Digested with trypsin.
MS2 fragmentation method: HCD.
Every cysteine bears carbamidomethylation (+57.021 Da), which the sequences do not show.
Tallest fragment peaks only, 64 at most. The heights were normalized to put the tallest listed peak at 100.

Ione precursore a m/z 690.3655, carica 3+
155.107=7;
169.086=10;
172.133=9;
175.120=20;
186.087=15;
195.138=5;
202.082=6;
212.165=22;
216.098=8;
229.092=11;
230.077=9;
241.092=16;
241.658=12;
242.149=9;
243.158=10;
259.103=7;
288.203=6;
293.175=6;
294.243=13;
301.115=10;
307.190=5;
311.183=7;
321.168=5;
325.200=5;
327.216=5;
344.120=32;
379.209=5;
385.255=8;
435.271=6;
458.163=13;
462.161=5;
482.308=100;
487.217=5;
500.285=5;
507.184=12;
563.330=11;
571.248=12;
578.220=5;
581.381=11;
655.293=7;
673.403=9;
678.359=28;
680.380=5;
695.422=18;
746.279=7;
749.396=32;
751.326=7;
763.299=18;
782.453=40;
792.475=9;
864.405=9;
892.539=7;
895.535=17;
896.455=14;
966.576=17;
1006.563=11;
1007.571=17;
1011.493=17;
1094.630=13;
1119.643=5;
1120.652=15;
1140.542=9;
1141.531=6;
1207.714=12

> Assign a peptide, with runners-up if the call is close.
(carb)-ANDYANAVLQALSNVPPLR (confidence 0.99)

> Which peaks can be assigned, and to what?
ion	m/z
y4	482.308
y7	782.453
b3	344.120
y1	175.120
y6	695.422
b7	763.299
y8	895.535
y9	966.576
int. AN	186.087
y10	1094.630
b4	507.184
y11	1207.714
y4++	241.658
b2	229.092
y5	581.381
int. ND	230.077
int. LQ	242.149
y3	385.255
b7-NH3	746.279
y2	288.203
int. SN	202.082
b5	578.220

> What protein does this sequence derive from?
Ubiquitin carboxyl-terminal hydrolase 39 (USP39, Q53GS9), residues 232 to 250.

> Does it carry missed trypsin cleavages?
Missed sites: 0.

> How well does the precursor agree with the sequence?
Calculated m/z: 690.3640; error: +2.2 ppm.